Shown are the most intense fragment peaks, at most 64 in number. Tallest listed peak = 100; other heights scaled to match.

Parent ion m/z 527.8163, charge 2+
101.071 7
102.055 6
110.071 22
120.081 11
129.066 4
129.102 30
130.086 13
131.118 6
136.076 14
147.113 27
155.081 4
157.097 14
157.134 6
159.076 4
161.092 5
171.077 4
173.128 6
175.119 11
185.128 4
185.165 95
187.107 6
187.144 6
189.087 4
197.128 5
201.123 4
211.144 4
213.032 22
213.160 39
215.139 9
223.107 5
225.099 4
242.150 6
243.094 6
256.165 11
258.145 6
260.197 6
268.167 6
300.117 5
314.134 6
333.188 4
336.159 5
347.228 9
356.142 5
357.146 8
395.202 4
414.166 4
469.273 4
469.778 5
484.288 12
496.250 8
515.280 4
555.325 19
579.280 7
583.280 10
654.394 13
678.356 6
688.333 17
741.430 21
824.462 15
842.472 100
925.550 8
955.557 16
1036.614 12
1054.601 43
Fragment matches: 147.113 -> y1; 260.197 -> y2; 347.228 -> y3; 484.288 -> y4; 555.325 -> y5; 654.394 -> y6; 741.430 -> y7; 842.472 -> y8; 955.557 -> y9; 213.160 -> b2; 129.102 -> y1-H2O; 130.086 -> y1-NH3; 824.462 -> y8-H2O; 469.273 -> y9-H2O 2+; 185.165 -> a2; 161.092 -> internal TS-CO; 171.077 -> internal TS-H2O; 173.128 -> internal SL-CO; 187.107 -> internal SV; 187.144 -> internal LT-CO; 189.087 -> internal TS; 197.128 -> internal LT-H2O; 201.123 -> internal SL; 215.139 -> internal LT; 225.099 -> internal HS; 258.145 -> internal SVA; 395.202 -> internal SVAH; 110.071 -> imm. H; 469.778 -> y9-H2O 2+ isotope
Likeliest peptide: VLTSVAHSLK (0.99)
Modified residues: none | Chemical formula: C47H83N13O14 | Error: -0.2 ppm | Bond coverage: 9 of 9 | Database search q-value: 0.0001 | Taxon: Danio rerio | Observed mass: 1053.618 Da | Order not shown by the fragments: none

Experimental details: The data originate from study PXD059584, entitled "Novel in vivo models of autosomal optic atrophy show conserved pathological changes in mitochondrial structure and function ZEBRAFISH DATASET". The biological source of the sample is Danio rerio. Enzyme: trypsin. The instrument used was Q Exactive. Fragments with a clear isotope pattern were recalculated as singly charged ions.